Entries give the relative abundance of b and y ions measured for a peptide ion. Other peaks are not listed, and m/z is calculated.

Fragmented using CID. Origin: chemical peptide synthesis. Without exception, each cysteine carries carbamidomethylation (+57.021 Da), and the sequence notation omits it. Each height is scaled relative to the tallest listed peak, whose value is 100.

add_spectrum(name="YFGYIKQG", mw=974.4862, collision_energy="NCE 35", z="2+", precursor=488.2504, x=np.array([204.098, 311.139, 332.193, 333.184, 368.160, 406.719, 445.277, 450.734, 531.224, 608.340, 644.308, 665.362, 772.403, 812.430]), int=np.array([3, 35, 10, 1, 7, 2, 16, 9, 6, 6, 7, 100, 6, 5]), annotation=["y2", "b2", "y3", "y6++", "b3", "y7++", "y4", "b7++", "b4", "y5", "b5", "y6", "b6", "y7"])

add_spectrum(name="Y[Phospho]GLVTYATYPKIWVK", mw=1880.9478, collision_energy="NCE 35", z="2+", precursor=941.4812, x=np.array([301.058, 414.142, 432.261, 513.211, 517.805, 545.345, 614.259, 634.856, 669.312, 673.440, 685.379, 725.855, 734.914, 770.492, 777.322, 791.456, 818.894, 819.966, 848.359, 868.428, 933.556, 1034.603, 1105.641, 1112.470, 1209.523, 1268.704, 1337.618, 1369.751, 1450.702, 1468.820, 1636.781, 1735.849]), int=np.array([3, 10, 14, 6, 1, 7, 8, 4, 1, 3, 23, 4, 27, 100, 6, 15, 4, 6, 16, 8, 26, 46, 55, 14, 2, 41, 5, 61, 19, 2, 8, 13]), annotation=["b2", "b3", "y3", "b4", "y8++", "y4", "b5", "y10++", "b11++", "y5", "y11++", "b12++", "y12++", "y6", "b6", "y13++", "b13++", "y14++", "b7", "b14++", "y7", "y8", "y9", "b9", "b10", "y10", "b11", "y11", "b12", "y12", "b13", "b14"])

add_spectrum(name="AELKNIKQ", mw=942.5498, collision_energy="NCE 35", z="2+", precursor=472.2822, x=np.array([147.076, 201.087, 251.653, 275.171, 314.171, 315.700, 335.200, 372.242, 388.255, 399.248, 436.764, 442.266, 502.298, 556.309, 630.393, 669.393, 743.477, 797.488]), int=np.array([26, 19, 1, 12, 1, 3, 1, 100, 7, 4, 20, 9, 16, 9, 15, 41, 24, 62]), annotation=["y1", "b2", "y4++", "y2", "b3", "y5++", "b6++", "y6++", "y3", "b7++", "y7++", "b4", "y4", "b5", "y5", "b6", "y6", "b7"])

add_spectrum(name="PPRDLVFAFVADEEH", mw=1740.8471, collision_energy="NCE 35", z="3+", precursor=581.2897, x=np.array([285.119, 290.166, 339.700, 350.151, 351.214, 413.235, 414.162, 423.685, 448.753, 459.204, 466.241, 522.287, 529.189, 532.738, 571.821, 600.226, 607.340, 664.854, 678.393, 699.294, 729.375, 793.896, 822.904, 825.462, 846.363, 896.499, 917.400, 1043.567, 1064.468]), int=np.array([2, 1, 7, 6, 4, 18, 4, 12, 43, 5, 3, 100, 29, 8, 34, 91, 18, 7, 20, 47, 8, 5, 3, 12, 33, 24, 9, 10, 3]), annotation=["y2", "b5++", "b6++", "y6++", "b3", "b7++", "y3", "y7++", "b8++", "y8++", "b4", "b9++", "y4", "y9++", "b10++", "y5", "b11++", "b12++", "b6", "y6", "b13++", "b14++", "y14++", "b7", "y7", "b8", "y8", "b9", "y9"])

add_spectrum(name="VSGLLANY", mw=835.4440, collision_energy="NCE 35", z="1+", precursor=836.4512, x=np.array([296.124, 357.213, 367.161, 470.297, 480.245, 541.334, 593.329, 650.351, 655.377, 737.383]), int=np.array([7, 6, 6, 51, 27, 100, 11, 18, 82, 10]), annotation=["y2", "b4", "y3", "b5", "y4", "b6", "y5", "y6", "b7", "y7"])

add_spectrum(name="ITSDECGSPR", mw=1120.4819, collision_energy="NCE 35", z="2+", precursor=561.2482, x=np.array([175.119, 215.139, 272.172, 288.632, 359.204, 416.225, 417.198, 454.182, 504.706, 546.241, 576.256, 705.298, 706.271, 763.293, 820.325, 850.325, 907.357, 947.378, 1008.405]), int=np.array([11, 17, 22, 3, 11, 22, 17, 18, 25, 24, 22, 17, 13, 6, 17, 9, 100, 15, 6]), annotation=["y1", "b2", "y2", "y5++", "y3", "y4", "b4", "y8++", "y9++", "b5", "y5", "y6", "b6", "b7", "y7", "b8", "y8", "b9", "y9"])

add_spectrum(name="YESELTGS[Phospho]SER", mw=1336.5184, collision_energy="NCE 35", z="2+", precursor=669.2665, x=np.array([293.113, 304.162, 380.145, 391.194, 415.176, 509.188, 523.214, 558.192, 587.735, 615.213, 622.272, 716.261, 723.320, 780.341, 829.345, 947.339, 958.388, 1045.420, 1163.414, 1174.462]), int=np.array([65, 4, 14, 13, 3, 22, 14, 17, 5, 65, 37, 91, 28, 6, 49, 39, 11, 100, 4, 2]), annotation=["b2", "y2", "b3", "y3", "y7++", "b4", "y9++", "y4", "y10++", "y5", "b5", "y6", "b6", "b7", "y7", "b8", "y8", "y9", "b10", "y10"])

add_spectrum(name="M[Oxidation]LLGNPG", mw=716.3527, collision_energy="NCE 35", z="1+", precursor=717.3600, x=np.array([261.127, 287.135, 344.156, 374.211, 431.232, 457.241, 545.275, 642.328]), int=np.array([6, 1, 1, 15, 4, 6, 100, 5]), annotation=["b2", "y3", "y4", "b3", "b4", "y5", "b5", "b6"])

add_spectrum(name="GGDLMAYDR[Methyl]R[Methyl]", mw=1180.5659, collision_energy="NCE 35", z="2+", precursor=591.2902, x=np.array([189.135, 230.077, 343.161, 359.251, 420.213, 474.278, 476.755, 534.269, 545.239, 637.342, 708.379, 823.329, 952.503, 993.446]), int=np.array([8, 3, 3, 63, 4, 7, 100, 7, 11, 1, 8, 26, 1, 7]), annotation=["y1", "b3", "b4", "y2", "y6++", "y3", "y7++", "y8++", "b6", "y4", "y5", "b8", "y7", "b9"])